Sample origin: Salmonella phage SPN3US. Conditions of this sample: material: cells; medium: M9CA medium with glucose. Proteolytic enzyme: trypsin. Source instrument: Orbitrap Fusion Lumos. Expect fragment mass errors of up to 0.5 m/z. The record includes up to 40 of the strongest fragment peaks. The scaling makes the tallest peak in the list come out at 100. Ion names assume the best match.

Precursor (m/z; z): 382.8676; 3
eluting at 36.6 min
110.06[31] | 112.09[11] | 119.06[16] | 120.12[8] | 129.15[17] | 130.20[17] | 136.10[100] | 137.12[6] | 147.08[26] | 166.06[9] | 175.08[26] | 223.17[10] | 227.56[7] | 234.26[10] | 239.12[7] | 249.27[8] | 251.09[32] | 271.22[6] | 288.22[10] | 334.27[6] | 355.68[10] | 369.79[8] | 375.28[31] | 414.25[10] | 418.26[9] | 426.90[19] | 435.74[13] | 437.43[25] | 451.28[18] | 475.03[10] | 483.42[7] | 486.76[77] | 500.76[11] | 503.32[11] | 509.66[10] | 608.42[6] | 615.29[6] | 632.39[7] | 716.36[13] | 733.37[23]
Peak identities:
* 136.10 = imm(Y)
* 486.76 = b(8) 2+
* 110.06 = imm(H)
* 375.28 = y(3)
* 175.08 = y(1)
* 733.37 = y(6)
* 426.90 = y(7)-H2O 2+
* 435.74 = y(7) 2+
* 716.36 = y(6)-NH3
* 503.32 = y(4)
* 414.25 = b(3)
* 288.22 = y(2)
* 632.39 = y(5)
* 483.42 = y(8)-H2O 2+
* 615.29 = y(5)-NH3
* 271.22 = y(2)-NH3
Potential peptides:
  YLHTEQSLR - 99%
Modified residues: none
Molecular formula: C50H79N15O16
Mass error: -1.7 ppm
Intensity explained: 57%
Bonds covered: 7 of 8
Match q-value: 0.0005
Protein match: Uncharacterized protein (SPN3US_0114, G5DEK7)
Position in protein: 133-141
Neutral mass: 1145.581 Da
Order taken from the database: Y1-L2